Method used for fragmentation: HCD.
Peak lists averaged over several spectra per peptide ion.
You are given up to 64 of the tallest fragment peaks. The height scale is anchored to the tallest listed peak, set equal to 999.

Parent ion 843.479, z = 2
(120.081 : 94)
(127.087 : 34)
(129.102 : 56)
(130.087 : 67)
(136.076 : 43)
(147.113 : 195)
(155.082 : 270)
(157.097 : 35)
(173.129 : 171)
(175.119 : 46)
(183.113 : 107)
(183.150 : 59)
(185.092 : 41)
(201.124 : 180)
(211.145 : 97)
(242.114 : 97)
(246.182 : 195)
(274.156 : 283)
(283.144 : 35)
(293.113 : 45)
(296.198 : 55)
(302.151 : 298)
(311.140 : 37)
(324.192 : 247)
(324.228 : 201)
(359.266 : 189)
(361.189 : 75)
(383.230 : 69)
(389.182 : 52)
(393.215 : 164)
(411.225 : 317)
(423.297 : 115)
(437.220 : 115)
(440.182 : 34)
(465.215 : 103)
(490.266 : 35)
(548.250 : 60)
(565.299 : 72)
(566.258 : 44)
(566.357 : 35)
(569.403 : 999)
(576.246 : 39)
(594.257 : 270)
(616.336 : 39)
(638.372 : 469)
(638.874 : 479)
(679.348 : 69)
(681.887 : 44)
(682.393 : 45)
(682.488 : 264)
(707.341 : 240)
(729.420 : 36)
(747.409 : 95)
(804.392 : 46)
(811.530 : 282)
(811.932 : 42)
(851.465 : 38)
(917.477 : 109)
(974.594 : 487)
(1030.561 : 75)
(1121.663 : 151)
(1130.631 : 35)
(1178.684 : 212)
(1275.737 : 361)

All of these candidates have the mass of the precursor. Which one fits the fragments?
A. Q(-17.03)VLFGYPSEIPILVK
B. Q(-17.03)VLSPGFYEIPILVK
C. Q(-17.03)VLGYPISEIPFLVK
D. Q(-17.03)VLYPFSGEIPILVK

Selected: B, Q(-17.03)VLSPGFYEIPILVK.

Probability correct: 0.99
Annotation:
569.40	y5
974.59	y8
638.87	y11++ isotope
638.37	y11++
1275.74	y11
411.23	b4
302.15	internal-PGF
811.53	y7
594.26	internal-PGFYE
155.08	internal-PG
682.49	y6
324.19	b3
707.34	internal-PGFYEI
1178.68	y10
324.23	internal-IPI
147.11	y1
246.18	y2
359.27	y3
201.12	internal-LS
173.13	internal-LS-CO
393.22	b4-H2O
1121.66	y9
423.30	internal-PILV
183.11	a2
465.22	internal-PGFY
242.11	internal-SPG
211.15	internal-IP
120.08	imm(F)
565.30	b6
383.23	a4
130.09	y1-NH3
183.15	internal-IP-CO
129.10	y1-H2O
296.20	a3
389.18	internal-SPGF
293.11	internal-YE
682.39	y12++ isotope
681.89	y12++
136.08	imm(Y)
185.09	internal-SP
311.14	internal-FY
729.42	y13-H2O++
283.14	internal-FY-CO
157.10	internal-SP-CO
490.27	b5-H2O
127.09	internal-PG-CO
440.18	internal-FYE